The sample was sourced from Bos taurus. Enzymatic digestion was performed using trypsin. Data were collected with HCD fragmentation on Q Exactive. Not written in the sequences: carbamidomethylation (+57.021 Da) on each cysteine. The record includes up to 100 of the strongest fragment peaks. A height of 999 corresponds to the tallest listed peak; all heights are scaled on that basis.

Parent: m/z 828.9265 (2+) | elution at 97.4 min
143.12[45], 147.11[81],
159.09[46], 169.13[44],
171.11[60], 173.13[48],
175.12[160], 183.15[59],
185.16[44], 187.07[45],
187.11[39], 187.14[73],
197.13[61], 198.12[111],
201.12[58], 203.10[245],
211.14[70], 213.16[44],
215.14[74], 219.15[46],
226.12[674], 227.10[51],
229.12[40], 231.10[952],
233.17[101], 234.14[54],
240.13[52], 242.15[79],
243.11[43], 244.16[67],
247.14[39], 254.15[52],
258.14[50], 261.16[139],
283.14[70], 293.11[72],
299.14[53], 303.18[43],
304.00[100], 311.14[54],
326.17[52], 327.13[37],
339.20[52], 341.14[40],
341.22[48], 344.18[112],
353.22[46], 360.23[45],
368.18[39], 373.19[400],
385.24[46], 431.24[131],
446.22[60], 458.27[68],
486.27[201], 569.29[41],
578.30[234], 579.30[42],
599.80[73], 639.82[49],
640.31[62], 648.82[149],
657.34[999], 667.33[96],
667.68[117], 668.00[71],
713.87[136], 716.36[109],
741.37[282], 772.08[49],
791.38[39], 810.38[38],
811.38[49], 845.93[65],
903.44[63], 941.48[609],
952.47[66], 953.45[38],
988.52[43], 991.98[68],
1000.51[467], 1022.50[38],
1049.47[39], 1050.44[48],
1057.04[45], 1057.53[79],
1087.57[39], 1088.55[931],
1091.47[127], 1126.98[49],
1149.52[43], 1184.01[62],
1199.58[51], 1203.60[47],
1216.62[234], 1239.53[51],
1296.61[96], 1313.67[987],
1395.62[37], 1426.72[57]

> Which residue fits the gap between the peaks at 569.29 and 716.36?
The spacing of 147.07 matches phenylalanine (F), whose residue mass is 147.07.

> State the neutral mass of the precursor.
1655.838 Da, found by subtracting 1.00728 from the m/z and multiplying the difference by 2.

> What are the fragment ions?
m/z 657.34: y10++
m/z 1313.67: y10
m/z 231.10: b2
m/z 1088.55: y8
m/z 226.12: PQ internal
m/z 941.48: y7
m/z 373.19: PQF internal
m/z 741.37: y5
m/z 203.10: a2
m/z 1216.62: y9
m/z 578.30: y4
m/z 486.27: LPQF internal
m/z 175.12: y1
m/z 648.82: y10-NH3++
m/z 261.16: FI internal
m/z 713.87: y11++
m/z 431.24: y3
m/z 344.18: b3
m/z 198.12: PQ-CO internal
m/z 716.36: b6
m/z 233.17: FI-CO internal
m/z 599.80: y9-H2O++
m/z 211.14: LP internal
m/z 183.15: LP-CO internal
m/z 201.12: IS internal
m/z 311.14: YF internal
m/z 326.17: b3-H2O
m/z 339.20: LPQ internal
m/z 1199.58: y9-NH3
m/z 811.38: y6-NH3
m/z 173.13: IS-CO internal
m/z 303.18: y2
m/z 569.29: b5
m/z 810.38: y6-H2O

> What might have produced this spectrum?
TELPQFISYFQQR [99%]

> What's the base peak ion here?
m/z 657.34 represents y10++, namely the last 10 residues (PQFISYFQQR), charge 2+.

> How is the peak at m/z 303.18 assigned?
The ion y2 accounts for m/z 303.18: the last 2 residues (QR), charge 1+.